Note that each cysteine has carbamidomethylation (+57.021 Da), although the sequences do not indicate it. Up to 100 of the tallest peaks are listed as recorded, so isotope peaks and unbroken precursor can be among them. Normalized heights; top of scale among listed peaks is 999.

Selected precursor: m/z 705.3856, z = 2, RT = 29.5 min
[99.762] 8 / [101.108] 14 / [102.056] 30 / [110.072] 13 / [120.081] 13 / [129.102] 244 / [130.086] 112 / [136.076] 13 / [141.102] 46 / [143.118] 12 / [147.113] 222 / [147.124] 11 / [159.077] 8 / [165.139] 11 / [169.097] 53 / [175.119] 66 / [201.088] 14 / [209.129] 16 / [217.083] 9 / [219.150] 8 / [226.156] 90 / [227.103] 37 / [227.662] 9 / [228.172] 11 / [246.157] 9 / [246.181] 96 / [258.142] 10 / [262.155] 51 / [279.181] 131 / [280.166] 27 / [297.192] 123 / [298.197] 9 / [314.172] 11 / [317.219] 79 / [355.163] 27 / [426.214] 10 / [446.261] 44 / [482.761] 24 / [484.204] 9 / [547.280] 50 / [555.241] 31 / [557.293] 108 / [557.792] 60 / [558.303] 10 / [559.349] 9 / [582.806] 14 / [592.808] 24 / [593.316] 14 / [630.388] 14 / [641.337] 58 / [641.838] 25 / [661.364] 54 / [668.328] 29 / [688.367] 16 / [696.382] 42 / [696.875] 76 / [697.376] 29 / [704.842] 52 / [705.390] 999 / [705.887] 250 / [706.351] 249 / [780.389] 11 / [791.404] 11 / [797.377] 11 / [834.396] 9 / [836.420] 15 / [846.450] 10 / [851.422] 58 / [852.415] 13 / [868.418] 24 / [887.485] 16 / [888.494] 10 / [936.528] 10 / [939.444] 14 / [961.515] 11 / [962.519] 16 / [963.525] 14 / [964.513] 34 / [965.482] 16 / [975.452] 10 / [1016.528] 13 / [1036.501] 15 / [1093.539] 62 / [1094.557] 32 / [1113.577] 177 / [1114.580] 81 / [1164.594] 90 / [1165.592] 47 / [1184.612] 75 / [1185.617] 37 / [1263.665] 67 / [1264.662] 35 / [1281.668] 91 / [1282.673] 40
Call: KPAPEQEAIEAVK (prob. 0.99)
Modified residues: none
Elemental formula: C62H104N16O21
Theoretical neutral mass: 1408.7562 Da
Precursor error: +0.3 ppm
Share of listed intensity explained: 83%
Bond coverage: 11 of 12
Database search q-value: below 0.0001
Protein: Lipoprotein (MXAN_5450, Q1D180)
Taxon: Myxococcus xanthus
Order not fixed by the main ion series: Q6-E7
Fragment assignments: y1 = 147.113; y2 = 246.181; y3 = 317.219; y4 = 446.261; y5 = 559.349; y6 = 630.388; y8 = 887.485; y9 = 1016.528; y10 = 1113.577; y10++ = 557.293; y11 = 1184.612; y11++ = 592.808; y12 = 1281.668; y12++ = 641.337; b2 = 226.156; b3 = 297.192; b7 = 780.389; b8 = 851.422; b8++ = 426.214; b9 = 964.513; b9++ = 482.761; b10 = 1093.539; b10++ = 547.280; b11 = 1164.594; b11++ = 582.806; b12 = 1263.665; y1-H2O = 129.102; y1-NH3 = 130.086; y2-H2O = 228.172; b2-NH3 = 209.129; b3-H2O = 279.181; b3-NH3 = 280.166; b8-NH3 = 834.396; a1 = 101.108; precursor-H2O++ = 696.382; precursor-NH3++ = 696.875; precursor++ = 705.390; internal PA-CO = 141.102; internal PA = 169.097; internal EA = 201.088; internal PE = 227.103; internal EAI = 314.172; internal PEQ = 355.163; internal PEQE = 484.204; internal PEQEA = 555.241; internal PEQEAI = 668.328; imm. E = 102.056; b3 iso1 = 298.197; y10++ iso1 = 557.792; y12++ iso1 = 641.838; precursor-NH3++ iso1 = 697.376; precursor++ iso1 = 705.887; y8 iso1 = 888.494; y10 iso1 = 1114.580; b11 iso1 = 1165.592; y11 iso1 = 1185.617; b12 iso1 = 1264.662; y12 iso1 = 1282.673

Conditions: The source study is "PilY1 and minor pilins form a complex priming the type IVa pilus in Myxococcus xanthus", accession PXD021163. The specimen is from Myxococcus xanthus DK 1622. Experimental condition: strain: DK1622 derivative. Proteins were subjected to digestion with trypsin. Spectrometer: Q Exactive.